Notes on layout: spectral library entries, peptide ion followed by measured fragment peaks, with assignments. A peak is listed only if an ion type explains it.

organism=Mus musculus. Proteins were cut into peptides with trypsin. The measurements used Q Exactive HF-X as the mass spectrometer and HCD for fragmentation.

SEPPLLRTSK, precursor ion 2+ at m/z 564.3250
m/z:84.045 I:0.047 assignment:imm. E-18 / m/z:84.081 I:0.141 assignment:imm. K-17 / m/z:86.097 I:0.196 assignment:imm. L/I / m/z:102.055 I:0.025 assignment:imm. E / m/z:129.102 I:0.301 assignment:y1-18 / m/z:130.086 I:0.050 assignment:y1-17
m/z:147.113 I:0.074 assignment:y1 / m/z:189.087 I:0.163 assignment:a2 / m/z:217.082 I:0.112 assignment:b2 / m/z:407.761 I:0.239 assignment:y7^2 / m/z:447.283 I:0.040 assignment:y8-18^2 / m/z:447.775 I:0.034 assignment:y8-17^2
m/z:456.288 I:1.000 assignment:y8^2 / m/z:511.801 I:0.024 assignment:y9-18^2 / m/z:604.376 I:0.024 assignment:y5 / m/z:717.466 I:0.045 assignment:y6 / m/z:814.514 I:0.204 assignment:y7 / m/z:911.566 I:0.119 assignment:y8
ID confidence: very high

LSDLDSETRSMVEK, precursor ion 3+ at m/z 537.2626
m/z:129.102 I:0.681 assignment:y1-18 / m/z:130.086 I:0.364 assignment:y1-17 / m/z:147.113 I:0.581 assignment:y1 / m/z:173.129 I:0.375 assignment:a2 / m/z:201.123 I:0.487 assignment:b2 / m/z:258.146 I:0.208 assignment:y2-18
m/z:276.155 I:0.195 assignment:y2 / m/z:316.150 I:0.109 assignment:b3 / m/z:533.762 I:0.233 assignment:y9^2 / m/z:591.278 I:0.353 assignment:y10^2 / m/z:647.817 I:0.325 assignment:y11^2 / m/z:705.332 I:0.703 assignment:y12^2
m/z:739.836 I:0.113 assignment:y13-18^2 / m/z:740.343 I:0.125 assignment:y13-18^2 isotope / m/z:748.849 I:1.000 assignment:y13^2 / m/z:850.440 I:0.100 assignment:y7 / m/z:1066.512 I:0.103 assignment:y9 / m/z:1181.547 I:0.168 assignment:y10
ID confidence: very high

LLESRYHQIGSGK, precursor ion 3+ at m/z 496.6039
m/z:110.072 I:0.153 assignment:imm. H / m/z:129.102 I:1.000 assignment:y1-18 / m/z:129.113 I:0.050 assignment:imm. R / m/z:130.087 I:0.163 assignment:y1-17 / m/z:136.076 I:0.089 assignment:imm. Y / m/z:147.113 I:0.240 assignment:y1
m/z:186.125 I:0.066 assignment:y2-18 / m/z:199.181 I:0.696 assignment:a2 / m/z:204.134 I:0.135 assignment:y2 / m/z:227.176 I:0.137 assignment:b2 / m/z:291.166 I:0.068 assignment:y3 / m/z:348.189 I:0.337 assignment:y4
m/z:458.908 I:0.053 assignment:y12^3 / m/z:459.247 I:0.060 assignment:y12^3 isotope / m/z:461.274 I:0.157 assignment:y5 / m/z:514.272 I:0.115 assignment:b8^2 / m/z:566.795 I:0.316 assignment:y10^2 / m/z:572.304 I:0.095 assignment:y6-17
m/z:589.332 I:0.088 assignment:y6 / m/z:622.311 I:0.267 assignment:y11-18^2 / m/z:631.318 I:0.932 assignment:y11^2 / m/z:678.849 I:0.054 assignment:y12-18^2 / m/z:679.347 I:0.110 assignment:y12-17^2 / m/z:687.861 I:0.664 assignment:y12^2
m/z:726.389 I:0.069 assignment:y7 / m/z:899.465 I:0.074 assignment:b7
ID confidence: very high

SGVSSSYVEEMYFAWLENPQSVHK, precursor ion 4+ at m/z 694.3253
m/z:201.123 I:0.092 assignment:internal VE-28 / m/z:226.118 I:0.165 assignment:b3-18 / m/z:229.118 I:0.112 assignment:internal VE / m/z:244.093 I:0.090 assignment:internal EN / m/z:244.128 I:0.197 assignment:b3 / m/z:258.124 I:0.233 assignment:internal AW
m/z:259.092 I:0.198 assignment:internal EE / m/z:266.161 I:0.153 assignment:y2-18 / m/z:267.116 I:0.122 assignment:internal MY-28 / m/z:283.144 I:0.235 assignment:internal YF-28 / m/z:284.172 I:0.436 assignment:y2 / m/z:295.111 I:0.087 assignment:internal MY
m/z:311.138 I:0.223 assignment:internal YF / m/z:313.152 I:0.123 assignment:b4-18 / m/z:331.161 I:0.098 assignment:b4 / m/z:348.196 I:0.091 assignment:y6^2 / m/z:382.175 I:0.171 assignment:internal YFA / m/z:383.241 I:0.087 assignment:y3
m/z:390.135 I:0.087 assignment:internal EEM / m/z:405.190 I:0.161 assignment:internal FAW / m/z:469.205 I:0.088 assignment:internal ENPQ / m/z:470.273 I:0.230 assignment:y4 / m/z:526.287 I:0.143 assignment:y9^2 / m/z:549.279 I:0.176 assignment:internal PQSVH
m/z:610.809 I:0.115 assignment:y10-17^2 / m/z:619.320 I:0.236 assignment:y10^2 / m/z:650.276 I:0.178 assignment:b7-18 / m/z:654.839 I:0.235 assignment:y11^2 / m/z:668.287 I:0.172 assignment:b7 / m/z:677.375 I:0.177 assignment:y6-18
m/z:728.376 I:0.179 assignment:y12^2 / m/z:728.878 I:0.304 assignment:y12^2 isotope / m/z:767.351 I:0.169 assignment:b8 / m/z:792.396 I:0.136 assignment:y7-17 / m/z:809.427 I:0.598 assignment:y7 / m/z:809.902 I:0.133 assignment:y13^2
m/z:875.420 I:0.091 assignment:y14^2 / m/z:896.401 I:0.176 assignment:b9 / m/z:920.457 I:0.139 assignment:y8-18 / m/z:921.438 I:0.132 assignment:y8-17 / m/z:938.469 I:1.000 assignment:y8 / m/z:1007.438 I:0.097 assignment:b10-18
m/z:1025.440 I:0.285 assignment:b10 / m/z:1051.555 I:0.869 assignment:y9 / m/z:1156.469 I:0.137 assignment:b11 / m/z:1237.629 I:0.470 assignment:y10 / m/z:1308.666 I:0.380 assignment:y11 / m/z:1455.737 I:0.135 assignment:y12
ID confidence: very high